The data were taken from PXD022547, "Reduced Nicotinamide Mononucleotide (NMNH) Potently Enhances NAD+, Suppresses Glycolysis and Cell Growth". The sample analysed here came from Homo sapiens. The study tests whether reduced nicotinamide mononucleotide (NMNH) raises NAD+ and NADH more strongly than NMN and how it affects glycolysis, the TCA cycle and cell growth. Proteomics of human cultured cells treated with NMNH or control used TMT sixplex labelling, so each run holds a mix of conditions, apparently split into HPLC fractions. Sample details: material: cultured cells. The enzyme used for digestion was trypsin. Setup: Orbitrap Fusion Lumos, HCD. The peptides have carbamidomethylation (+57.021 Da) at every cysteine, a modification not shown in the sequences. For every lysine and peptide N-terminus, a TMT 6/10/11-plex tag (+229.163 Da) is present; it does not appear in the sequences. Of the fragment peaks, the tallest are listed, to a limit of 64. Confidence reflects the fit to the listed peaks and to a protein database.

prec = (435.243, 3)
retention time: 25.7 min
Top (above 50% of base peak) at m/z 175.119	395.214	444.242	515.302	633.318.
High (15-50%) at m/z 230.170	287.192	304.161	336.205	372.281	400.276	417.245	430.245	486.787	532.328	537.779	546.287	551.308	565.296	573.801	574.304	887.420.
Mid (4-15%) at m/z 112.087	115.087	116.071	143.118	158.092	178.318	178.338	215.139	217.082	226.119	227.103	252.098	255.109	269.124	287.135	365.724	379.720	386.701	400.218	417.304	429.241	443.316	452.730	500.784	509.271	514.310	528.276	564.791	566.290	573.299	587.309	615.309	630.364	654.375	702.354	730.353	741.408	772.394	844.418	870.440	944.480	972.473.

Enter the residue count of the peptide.
Number of residues: 9.

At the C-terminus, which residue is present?
Arginine, symbol R.

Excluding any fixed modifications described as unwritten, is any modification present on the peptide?
No, there is none to report.

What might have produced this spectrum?
GVSREEIER
Confidence: 0.98

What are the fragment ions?
112.087 (immonium R-17), 158.092 (y1-17), 175.119 (y1), 230.170 (intact tag), 287.135 (y2-17), 287.192 (b1), 304.161 (y2), 379.720 (b5^2), 400.218 (y3-17), 417.245 (y3), 429.241 (parent-18^3), 444.242 (b6^2), 500.784 (b7^2), 509.271 (y8^2), 528.276 (y4-18), 546.287 (y4), 741.408 (b5-17)

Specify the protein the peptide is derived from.
Death-associated protein kinase 2 (DAPK2, Q9UIK4), residues 65 to 73 (not unique: other genes encoding it, 1).

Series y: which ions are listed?
y1, y2, y3, y4 and y8.

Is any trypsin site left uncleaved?
1, namely after R4.

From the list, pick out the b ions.
b1, b5, b6 and b7.